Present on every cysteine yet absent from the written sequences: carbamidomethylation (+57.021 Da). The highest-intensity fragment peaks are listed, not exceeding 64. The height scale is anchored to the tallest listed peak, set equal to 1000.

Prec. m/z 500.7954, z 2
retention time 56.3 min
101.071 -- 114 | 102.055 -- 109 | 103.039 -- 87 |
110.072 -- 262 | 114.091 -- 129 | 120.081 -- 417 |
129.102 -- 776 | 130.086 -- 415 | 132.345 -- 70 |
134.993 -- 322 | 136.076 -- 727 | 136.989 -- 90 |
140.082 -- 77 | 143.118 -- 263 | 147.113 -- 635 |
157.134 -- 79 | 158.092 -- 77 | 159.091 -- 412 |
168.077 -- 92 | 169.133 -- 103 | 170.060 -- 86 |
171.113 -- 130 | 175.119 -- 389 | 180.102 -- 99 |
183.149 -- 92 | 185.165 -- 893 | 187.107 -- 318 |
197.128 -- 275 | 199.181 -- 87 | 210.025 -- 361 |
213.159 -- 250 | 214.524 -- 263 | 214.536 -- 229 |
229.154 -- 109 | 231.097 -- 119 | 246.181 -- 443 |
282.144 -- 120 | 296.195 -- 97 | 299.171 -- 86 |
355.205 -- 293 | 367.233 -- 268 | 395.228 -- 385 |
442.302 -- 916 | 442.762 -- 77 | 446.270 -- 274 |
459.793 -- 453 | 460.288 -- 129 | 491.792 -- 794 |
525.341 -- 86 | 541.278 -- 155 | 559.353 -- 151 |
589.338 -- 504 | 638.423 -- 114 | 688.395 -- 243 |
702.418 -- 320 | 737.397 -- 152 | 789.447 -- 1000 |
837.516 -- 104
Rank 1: QGLLM[Oxidation]PVVK, 0.99
Error: -2.4 ppm
Matched intensity: 40%
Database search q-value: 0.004
From protein: DNA polymerase delta catalytic subunit (Pold1, P52431)
Position in protein: 564-572
Protein's organism: Mus musculus
Fragment annotation: 442.302 (y4), 491.792 (precursor-H2O^2), 129.102 (y1-H2O), 147.113 (y1), 589.338 (y5), 246.181 (y2), 130.086 (y1-NH3), 395.228 (b4-NH3), 702.418 (y6), 541.278 (b5-H2O), 737.397 (b7-H2O), 282.144 (b3-NH3), 101.071 (a1), 638.423 (y6-CH4SO), 229.154 (y2-NH3), 296.195 (int PVV), 168.077 (b2-H2O), 525.341 (y5-CH4SO), 299.171 (b3), 158.092 (a2)

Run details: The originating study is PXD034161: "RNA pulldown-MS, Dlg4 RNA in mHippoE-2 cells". The sample originates from Mus musculus. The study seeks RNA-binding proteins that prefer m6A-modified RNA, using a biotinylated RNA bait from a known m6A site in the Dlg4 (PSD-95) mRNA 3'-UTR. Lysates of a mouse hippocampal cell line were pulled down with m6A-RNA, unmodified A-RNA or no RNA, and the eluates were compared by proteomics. Conditions of this sample: strain: mHippoE-2; material: hippocampal cell line lysate; extract: RNA pulldown, streptavidin-agarose, biotin elution. The proteins had been digested by trypsin. Acquisition instrument: Q Exactive HF.